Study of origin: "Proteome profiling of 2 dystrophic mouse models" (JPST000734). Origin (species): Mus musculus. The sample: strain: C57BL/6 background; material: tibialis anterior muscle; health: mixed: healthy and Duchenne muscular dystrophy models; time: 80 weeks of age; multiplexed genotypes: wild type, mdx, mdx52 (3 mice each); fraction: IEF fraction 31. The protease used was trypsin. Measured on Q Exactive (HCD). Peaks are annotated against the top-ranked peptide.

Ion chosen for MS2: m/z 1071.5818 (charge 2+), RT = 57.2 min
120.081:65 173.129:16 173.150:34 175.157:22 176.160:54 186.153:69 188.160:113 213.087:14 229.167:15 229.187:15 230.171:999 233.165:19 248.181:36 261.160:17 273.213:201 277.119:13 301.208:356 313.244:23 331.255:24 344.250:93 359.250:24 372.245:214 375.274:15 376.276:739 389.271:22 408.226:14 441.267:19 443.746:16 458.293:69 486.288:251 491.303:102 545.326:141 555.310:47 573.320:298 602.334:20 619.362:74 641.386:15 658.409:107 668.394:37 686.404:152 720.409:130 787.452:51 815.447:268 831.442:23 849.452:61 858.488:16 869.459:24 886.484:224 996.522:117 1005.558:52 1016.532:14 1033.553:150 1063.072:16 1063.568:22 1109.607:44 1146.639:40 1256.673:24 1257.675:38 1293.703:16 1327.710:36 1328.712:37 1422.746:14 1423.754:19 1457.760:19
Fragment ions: 230.171 -> tag ion, 376.276 -> y1, 301.208 -> b1, 573.320 -> b4, 815.447 -> b6, 486.288 -> b3, 886.484 -> b7, 372.245 -> b2, 273.213 -> a1, 686.404 -> b5, 1033.553 -> b8, 545.326 -> a4, 720.409 -> y4, 996.522 -> y6, 658.409 -> a5, 491.303 -> y2, 344.250 -> a2, 619.362 -> y3, 458.293 -> a3, 120.081 -> immonium F, 849.452 -> y5, 1005.558 -> a8, 787.452 -> a6, 555.310 -> y7(2+), 1109.607 -> y7, 1146.639 -> b9, 668.394 -> b5-18, 1328.712 -> y9 isotope, 1327.710 -> y9, 869.459 -> b7-17, 359.250 -> y1-17, 1256.673 -> y8, 831.442 -> y5-18, 1063.568 -> precursor-17(2+) isotope, 602.334 -> y3-17, 233.165 -> FI-28 internal, 1423.754 -> b11 isotope, 261.160 -> FI internal, 1293.703 -> b10, 858.488 -> a7, 1063.072 -> precursor-17(2+), 408.226 -> FIF internal, 1016.532 -> b8-17, 1422.746 -> b11, 277.119 -> FE internal
Leading candidate: (+229.16)-AANSLEAFIFETQDK(+229.16)
Confidence in the match: almost certain
PTMs: a TMT 6/10/11-plex tag on the N-terminus and a TMT 6/10/11-plex tag on K15
Calculated mass: 2141.1410 Da
Error: +3.7 ppm
Share of listed intensity explained: 90%
Cleavages seen: 14 of 14
From protein: Hypoxia up-regulated protein 1 (Hyou1, Q9JKR6)
Order taken from the database: none